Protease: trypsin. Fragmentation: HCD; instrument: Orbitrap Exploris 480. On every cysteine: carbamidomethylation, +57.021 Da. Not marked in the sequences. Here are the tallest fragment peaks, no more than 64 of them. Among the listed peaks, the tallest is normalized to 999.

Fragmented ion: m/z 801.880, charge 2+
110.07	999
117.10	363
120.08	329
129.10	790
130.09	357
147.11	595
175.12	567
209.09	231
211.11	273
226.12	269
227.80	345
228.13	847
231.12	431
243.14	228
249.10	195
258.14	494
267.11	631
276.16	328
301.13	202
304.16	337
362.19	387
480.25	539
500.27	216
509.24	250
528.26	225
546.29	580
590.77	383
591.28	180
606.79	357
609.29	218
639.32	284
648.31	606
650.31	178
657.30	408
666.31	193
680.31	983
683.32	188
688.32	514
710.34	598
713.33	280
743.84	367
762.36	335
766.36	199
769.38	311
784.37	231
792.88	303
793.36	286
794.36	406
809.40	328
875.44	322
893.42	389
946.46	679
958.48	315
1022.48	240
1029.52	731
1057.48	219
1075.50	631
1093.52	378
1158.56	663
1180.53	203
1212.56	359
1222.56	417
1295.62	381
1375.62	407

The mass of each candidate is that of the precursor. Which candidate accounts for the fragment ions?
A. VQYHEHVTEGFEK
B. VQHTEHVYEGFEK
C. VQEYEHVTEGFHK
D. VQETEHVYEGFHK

It's A: VQYHEHVTEGFEK.

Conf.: near certain, 99%
Annotated peaks:
ion	m/z
H immonium	110.07
F immonium	120.08
y1-H2O	129.10
y1-NH3	130.09
y1	147.11
b2-NH3	211.11
b2	228.13
HE-H2O internal	249.10
y2-H2O	258.14
HE internal	267.11
y2	276.16
YH internal	301.13
y4	480.25
b4	528.26
b10²⁺	590.77
y5-H2O	591.28
y10²⁺	606.79
y5	609.29
b5	657.30
y11²⁺	688.32
y6	710.34
y12-NH3²⁺	743.84
a6	766.36
p-H2O²⁺	792.88
p-NH3²⁺	793.36
b6	794.36
y7	809.40
b7	893.42
y8	946.46
y9-H2O	1057.48
y9	1075.50
b10	1180.53
y10	1212.56
y11	1375.62